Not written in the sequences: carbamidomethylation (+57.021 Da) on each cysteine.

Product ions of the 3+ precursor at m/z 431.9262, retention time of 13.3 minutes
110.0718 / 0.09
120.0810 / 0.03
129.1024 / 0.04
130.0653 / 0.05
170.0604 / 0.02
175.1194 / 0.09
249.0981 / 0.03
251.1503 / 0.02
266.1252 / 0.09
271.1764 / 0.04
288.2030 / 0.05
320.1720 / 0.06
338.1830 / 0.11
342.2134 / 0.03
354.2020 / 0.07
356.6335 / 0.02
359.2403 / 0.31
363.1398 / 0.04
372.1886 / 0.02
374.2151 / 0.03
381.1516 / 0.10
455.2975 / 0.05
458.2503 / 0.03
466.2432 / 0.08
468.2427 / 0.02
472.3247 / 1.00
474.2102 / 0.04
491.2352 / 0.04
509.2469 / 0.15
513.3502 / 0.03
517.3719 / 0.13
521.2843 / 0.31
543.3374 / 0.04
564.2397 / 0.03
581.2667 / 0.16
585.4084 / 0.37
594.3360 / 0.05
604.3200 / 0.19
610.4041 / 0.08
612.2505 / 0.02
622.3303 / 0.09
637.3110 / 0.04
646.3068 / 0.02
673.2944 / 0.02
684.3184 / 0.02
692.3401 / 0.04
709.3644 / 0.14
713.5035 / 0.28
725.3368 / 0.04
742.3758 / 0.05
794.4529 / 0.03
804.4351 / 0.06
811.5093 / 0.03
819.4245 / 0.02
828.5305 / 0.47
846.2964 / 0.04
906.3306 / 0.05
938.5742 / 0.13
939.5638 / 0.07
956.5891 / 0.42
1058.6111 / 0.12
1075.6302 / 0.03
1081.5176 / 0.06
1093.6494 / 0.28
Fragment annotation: 175.12 (y1+), 288.20 (y2+), 359.24 (y3+), 472.32 (y4+), 585.41 (y5+), 713.50 (y6+), 828.53 (y7+), 956.59 (y8+), 1093.65 (y9+), 338.18 (b3+), 466.24 (b4+), 581.27 (b5+), 709.36 (b6+), 271.18 (y2-NH3+), 342.21 (y3-NH3+), 455.30 (y4-NH3+), 811.51 (y7-NH3+), 938.57 (y8-H2O+), 939.56 (y8-NH3+), 1075.63 (y9-H2O+), 320.17 (b3-H2O+), 564.24 (b5-NH3+), 692.34 (b6-NH3+), 804.44 (b7-H2O+), 251.15 (internal IH), 266.13 (internal HQ), 372.19 (internal QDK), 381.15 (internal HQD), 509.25 (internal HQDK), 110.07 (imm H)
Assignment: SIHQDKILALR
Estimated probability: 99%
Other contenders: none close
Mods: none; Calculated monoisotopic mass: 1292.7565 Da; Mass error: +0.2 ppm; Matched intensity: 71%; Bonds covered: 9 of 10; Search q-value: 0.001; Protein match: Exostosin-1 (EXT1, Q16394); Protein's organism: Homo sapiens; Observed mass: 1292.757 Da; Order taken from the database: S1-I2

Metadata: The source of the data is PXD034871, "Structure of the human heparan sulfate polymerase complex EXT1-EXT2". Sample source (organism): Homo sapiens. Sample conditions: strain: FreeStyle 293-F; material: purified recombinant protein complex (EXT1-EXT2); genotype: co-expression of N-terminally truncated EXT1 and EXT2 (His-tagged, secreted); extract: in-gel trypsin digest. Proteins were digested with trypsin. Analysis was carried out on Q Exactive.